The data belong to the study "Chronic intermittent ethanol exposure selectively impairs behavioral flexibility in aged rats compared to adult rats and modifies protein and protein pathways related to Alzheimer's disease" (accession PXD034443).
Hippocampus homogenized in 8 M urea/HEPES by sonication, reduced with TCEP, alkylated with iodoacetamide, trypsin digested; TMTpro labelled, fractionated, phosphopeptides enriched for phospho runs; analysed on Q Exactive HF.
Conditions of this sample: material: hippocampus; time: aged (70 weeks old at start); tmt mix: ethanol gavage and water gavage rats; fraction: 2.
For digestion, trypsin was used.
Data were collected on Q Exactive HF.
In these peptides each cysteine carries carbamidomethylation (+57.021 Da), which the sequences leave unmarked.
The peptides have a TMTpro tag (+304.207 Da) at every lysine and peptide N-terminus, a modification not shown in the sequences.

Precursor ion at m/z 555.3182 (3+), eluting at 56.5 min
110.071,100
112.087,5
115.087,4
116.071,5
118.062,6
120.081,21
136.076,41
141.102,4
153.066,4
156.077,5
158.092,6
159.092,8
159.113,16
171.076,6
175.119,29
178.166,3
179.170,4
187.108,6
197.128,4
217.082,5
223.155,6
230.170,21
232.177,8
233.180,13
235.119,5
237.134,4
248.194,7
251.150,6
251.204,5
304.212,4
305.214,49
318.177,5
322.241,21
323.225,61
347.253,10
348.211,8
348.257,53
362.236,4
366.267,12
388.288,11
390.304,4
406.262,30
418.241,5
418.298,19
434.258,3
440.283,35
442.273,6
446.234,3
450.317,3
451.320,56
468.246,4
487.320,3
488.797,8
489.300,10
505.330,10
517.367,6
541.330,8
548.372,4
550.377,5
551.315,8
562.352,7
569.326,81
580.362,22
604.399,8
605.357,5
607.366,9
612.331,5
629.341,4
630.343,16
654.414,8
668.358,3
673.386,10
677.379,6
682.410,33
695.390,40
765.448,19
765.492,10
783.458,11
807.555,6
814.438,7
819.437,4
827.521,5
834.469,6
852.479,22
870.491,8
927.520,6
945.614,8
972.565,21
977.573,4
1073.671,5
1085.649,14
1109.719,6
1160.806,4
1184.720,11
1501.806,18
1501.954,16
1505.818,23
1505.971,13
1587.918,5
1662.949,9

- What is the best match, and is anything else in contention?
  TYLTSVDEK
Assignment confidence: secure, 99%

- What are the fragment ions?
  136.076 = immonium Y; 305.214 = cleaved tag; 406.262 = b1; 451.320 = y1; 541.330 = a2; 551.315 = b2-H2O; 562.352 = y2-H2O; 569.326 = b2; 580.362 = y2; 654.414 = a3; 677.379 = y3-H2O; 682.410 = b3; 695.390 = y3; 765.448 = b4-H2O; 783.458 = b4; 852.479 = b5-H2O; 870.491 = b5

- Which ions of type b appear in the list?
  b1, b2, b3, b4 and b5.

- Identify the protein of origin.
  Apolipoprotein C-II (Apoc2, G3V8D4), residues 59 to 67.

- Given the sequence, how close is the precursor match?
  With a calculated m/z of 555.3181, the error comes to +0.1 ppm.

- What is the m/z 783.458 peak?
  m/z 783.458 corresponds to b4, i.e. the first 4 residues (TYLT), charge 1+.